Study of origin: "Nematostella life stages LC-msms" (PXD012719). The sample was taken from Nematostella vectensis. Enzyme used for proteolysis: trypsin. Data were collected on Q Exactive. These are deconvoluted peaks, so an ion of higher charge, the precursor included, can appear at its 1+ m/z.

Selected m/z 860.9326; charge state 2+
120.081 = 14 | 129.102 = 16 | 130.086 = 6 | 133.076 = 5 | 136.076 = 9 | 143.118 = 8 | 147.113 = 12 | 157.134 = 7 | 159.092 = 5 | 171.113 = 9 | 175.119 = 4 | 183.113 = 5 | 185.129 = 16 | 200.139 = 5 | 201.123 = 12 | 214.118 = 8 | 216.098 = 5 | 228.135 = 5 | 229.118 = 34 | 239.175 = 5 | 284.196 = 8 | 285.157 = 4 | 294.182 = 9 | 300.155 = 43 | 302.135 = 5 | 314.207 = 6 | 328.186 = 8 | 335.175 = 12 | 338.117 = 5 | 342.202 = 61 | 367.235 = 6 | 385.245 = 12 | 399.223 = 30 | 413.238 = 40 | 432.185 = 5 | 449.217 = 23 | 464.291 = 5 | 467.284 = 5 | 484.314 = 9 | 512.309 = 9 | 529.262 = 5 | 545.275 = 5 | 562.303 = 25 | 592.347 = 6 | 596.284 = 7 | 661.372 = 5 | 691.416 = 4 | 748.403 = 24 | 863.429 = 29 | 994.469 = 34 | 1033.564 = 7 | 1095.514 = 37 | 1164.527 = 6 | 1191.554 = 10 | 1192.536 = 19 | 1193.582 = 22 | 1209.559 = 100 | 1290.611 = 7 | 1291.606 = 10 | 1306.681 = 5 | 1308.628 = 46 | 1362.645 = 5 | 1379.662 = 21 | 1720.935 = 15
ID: LDLAVNTMDSVLNGMK
Posterior probability: 0.99
Elemental formula: C72H125N19O25S2
Monoisotopic mass: 1719.8535 Da
Intensity explained: 83%
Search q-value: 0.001
Observed mass: 1719.851 Da
Specificity: one end was not made by the enzyme
Stretches of unproven order: L1-D2, G14-M15
Peak assignments:
129.102	y1-H2O
130.086	y1-NH3
143.118	internal AV-CO
147.113	y1
157.134	internal LA-CO
171.113	internal AV
185.129	internal LA
200.139	internal LN-CO
201.123	a2
214.118	internal VN
216.098	internal NT
228.135	internal LN
229.118	b2
284.196	internal LAV
285.157	internal AVN
300.155	internal DLA
302.135	internal DSV
314.207	a3
335.175	y3
342.202	b3
385.245	a4
399.223	internal DLAV
413.238	b4
449.217	y4
484.314	a5
512.309	b5
545.275	y5-NH3
562.303	y5
596.284	y11-H2O^2
661.372	y6
748.403	y7
863.429	y8
994.469	y9
1095.514	y10
1191.554	y11-H2O
1192.536	y11-NH3
1209.559	y11
1290.611	y12-H2O
1291.606	y12-NH3
1308.628	y12
1362.645	y13-NH3
1379.662	y13